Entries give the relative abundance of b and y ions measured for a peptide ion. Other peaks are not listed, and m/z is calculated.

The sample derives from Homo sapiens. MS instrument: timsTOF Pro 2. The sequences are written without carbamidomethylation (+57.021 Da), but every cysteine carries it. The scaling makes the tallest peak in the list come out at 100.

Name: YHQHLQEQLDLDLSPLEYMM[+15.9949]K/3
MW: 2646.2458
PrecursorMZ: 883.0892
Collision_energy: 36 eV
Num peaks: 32
294.148 26 y(2)
301.130 17 b(2)
340.169 46 b(5)(2+)
404.198 32 b(6)(2+)
425.189 61 y(3)
429.188 26 b(3)
464.219 41 y(7)(2+)
468.720 31 b(7)(2+)
507.735 29 y(8)(2+)
532.749 32 b(8)(2+)
564.277 40 y(9)(2+)
566.247 41 b(4)
588.252 29 y(4)
589.291 43 b(9)(2+)
646.805 100 b(10)(2+)
678.333 8 y(11)(2+)
679.331 33 b(5)
703.347 63 b(11)(2+)
717.295 8 y(5)
760.860 73 b(12)(2+)
807.390 63 b(6)
817.402 38 b(13)(2+)
830.379 23 y(6)
860.918 51 b(14)(2+)
909.444 19 b(15)(2+)
927.431 66 y(7)
936.432 23 b(7)
1014.463 40 y(8)
1030.508 10 b(17)(2+)
1112.039 19 b(18)(2+)
1242.574 25 y(10)
1242.599 8 y(20)(2+)

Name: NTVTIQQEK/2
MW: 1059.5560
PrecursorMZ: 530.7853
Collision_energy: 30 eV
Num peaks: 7
276.155 22 y(2)
315.166 20 b(3)
404.214 55 y(3)
532.273 48 y(4)
645.357 47 y(5)
746.404 100 y(6)
845.473 51 y(7)

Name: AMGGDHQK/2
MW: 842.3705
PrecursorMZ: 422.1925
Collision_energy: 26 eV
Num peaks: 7
275.171 22 y(2)
412.230 26 y(3)
527.257 4 y(4)
569.214 11 b(6)
584.279 24 y(5)
641.300 100 y(6)
772.341 19 y(7)

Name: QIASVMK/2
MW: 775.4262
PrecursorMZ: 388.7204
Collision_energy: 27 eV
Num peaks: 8
278.153 100 y(2)
313.187 18 b(3)
377.222 42 y(3)
400.219 5 b(4)
464.254 71 y(4)
535.291 66 y(5)
630.328 12 b(6)
648.375 24 y(6)

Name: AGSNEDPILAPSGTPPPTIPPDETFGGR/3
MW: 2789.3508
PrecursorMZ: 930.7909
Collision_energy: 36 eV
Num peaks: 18
459.183 35 b(5)
488.230 41 y(9)(2+)
544.772 47 y(10)(2+)
574.210 22 b(6)
692.349 41 y(13)(2+)
740.875 100 y(14)(2+)
784.347 9 b(8)
791.399 46 y(15)(2+)
878.400 19 y(8)
897.431 9 b(9)
911.952 27 y(18)(2+)
947.471 40 y(19)(2+)
968.468 28 b(10)
975.453 53 y(9)
1088.537 24 y(10)
1310.622 17 b(14)
1331.653 35 y(26)(2+)
1383.690 9 y(13)

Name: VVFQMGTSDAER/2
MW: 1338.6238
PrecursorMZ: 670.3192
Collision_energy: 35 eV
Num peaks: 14
304.162 24 y(2)
346.213 23 b(3)
375.199 100 y(3)
474.271 80 b(4)
490.226 71 y(4)
577.258 53 y(5)
605.312 36 b(5)
662.333 46 b(6)
678.305 59 y(6)
735.327 92 y(7)
763.381 10 b(7)
866.367 80 y(8)
994.426 64 y(9)
1141.494 49 y(10)

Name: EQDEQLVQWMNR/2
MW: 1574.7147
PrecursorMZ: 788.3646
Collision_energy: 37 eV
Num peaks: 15
258.108 11 b(2)
289.162 37 y(2)
373.135 23 b(3)
420.202 35 y(3)
502.178 10 b(4)
606.282 41 y(4)
630.237 20 b(5)
734.340 100 y(5)
743.321 25 b(6)
833.409 30 y(6)
842.389 16 b(7)
946.493 19 y(7)
1074.551 14 y(8)
1203.594 14 y(9)
1318.621 15 y(10)

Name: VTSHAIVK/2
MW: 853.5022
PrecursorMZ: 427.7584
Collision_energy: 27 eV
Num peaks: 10
246.181 7 y(2)
359.265 31 y(3)
425.214 12 b(4)
430.302 20 y(4)
496.251 24 b(5)
567.361 22 y(5)
609.336 49 b(6)
654.393 100 y(6)
708.404 8 b(7)
755.441 42 y(7)

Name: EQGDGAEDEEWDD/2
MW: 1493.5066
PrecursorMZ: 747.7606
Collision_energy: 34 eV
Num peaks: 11
249.072 21 y(2)
258.108 100 b(2)
435.151 39 y(3)
487.178 46 b(5)
558.215 40 b(6)
687.258 51 b(7)
802.285 23 b(8)
931.328 21 b(9)
937.306 21 y(7)
1060.370 18 b(10)
1246.449 42 b(11)

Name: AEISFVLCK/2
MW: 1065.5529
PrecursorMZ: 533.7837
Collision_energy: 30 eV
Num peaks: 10
307.143 93 y(2)
314.171 28 b(3)
401.203 8 b(4)
420.228 45 y(3)
519.296 28 y(4)
548.271 30 b(5)
666.364 73 y(5)
753.396 100 y(6)
866.480 61 y(7)
995.523 8 y(8)

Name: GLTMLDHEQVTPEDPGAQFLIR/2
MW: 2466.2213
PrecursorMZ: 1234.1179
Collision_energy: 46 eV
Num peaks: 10
401.287 92 y(3)
676.414 100 y(5)
768.371 19 b(7)
897.413 87 b(8)
901.525 100 y(8)
1025.472 42 b(9)
1124.541 62 b(10)
1225.588 21 b(11)
1242.648 46 y(11)
1343.695 19 y(12)

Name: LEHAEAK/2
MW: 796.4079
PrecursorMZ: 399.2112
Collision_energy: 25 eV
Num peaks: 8
347.193 31 y(3)
380.193 38 b(3)
418.230 39 y(4)
451.230 29 b(4)
555.289 100 y(5)
580.273 38 b(5)
651.310 28 b(6)
684.331 35 y(6)

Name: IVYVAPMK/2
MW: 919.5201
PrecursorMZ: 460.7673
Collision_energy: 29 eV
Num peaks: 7
278.153 36 y(2)
375.206 100 y(3)
446.243 68 y(4)
475.292 30 b(4)
545.312 16 y(5)
708.375 74 y(6)
807.443 39 y(7)